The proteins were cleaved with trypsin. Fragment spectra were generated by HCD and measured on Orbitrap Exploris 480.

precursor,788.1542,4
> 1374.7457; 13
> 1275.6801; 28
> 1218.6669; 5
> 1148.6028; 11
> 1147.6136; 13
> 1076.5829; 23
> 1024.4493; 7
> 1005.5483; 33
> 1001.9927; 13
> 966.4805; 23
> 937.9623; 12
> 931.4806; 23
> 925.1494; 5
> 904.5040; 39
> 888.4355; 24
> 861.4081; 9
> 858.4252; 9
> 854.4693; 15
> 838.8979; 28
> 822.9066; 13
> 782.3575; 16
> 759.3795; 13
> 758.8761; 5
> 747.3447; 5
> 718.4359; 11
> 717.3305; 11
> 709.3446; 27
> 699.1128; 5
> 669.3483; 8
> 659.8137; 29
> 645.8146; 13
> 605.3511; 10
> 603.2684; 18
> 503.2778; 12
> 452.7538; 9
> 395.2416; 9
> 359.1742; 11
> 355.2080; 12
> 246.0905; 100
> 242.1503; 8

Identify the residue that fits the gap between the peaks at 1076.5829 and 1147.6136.
With a residue mass of 71.0371, alanine (A) matches the gap of 71.0307.

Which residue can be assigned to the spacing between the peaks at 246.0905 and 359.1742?
Taking the difference yields 113.0837, in agreement with leucine or isoleucine (L/I), residue mass 113.0841.

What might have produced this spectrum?
MNIPVFHDDQHGTAIVVGAAATN(deam)ALHIAHK
P(correct): 98%

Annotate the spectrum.
246.0905 is b2, 355.2080 is y3, 359.1742 is b3, 395.2416 is y7^2+, 452.7538 is y8^2+, 503.2778 is y9^2+, 605.3511 is y5, 718.4359 is y6, 782.3575 is b14^2+, 838.8979 is b15^2+, 888.4355 is b16^2+, 904.5040 is y8, 937.9623 is b17^2+, 966.4805 is b18^2+, 1001.9927 is b19^2+, 1005.5483 is y9, 1076.5829 is y10, 1147.6136 is y11, 1218.6669 is y12, 1275.6801 is y13, 1374.7457 is y14

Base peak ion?
Assignment for m/z 246.0905: b2, i.e. the first 2 residues (MN), charge 1+.

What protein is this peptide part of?
Malate dehydrogenase (Oxaloacetate-decarboxylating) (NADP(+))., Phosphate acetyltransferase (Pden_2224, A1B472), residues 158 to 187.

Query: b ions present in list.
b2, b3, b14, b15, b16, b17, b18 and b19.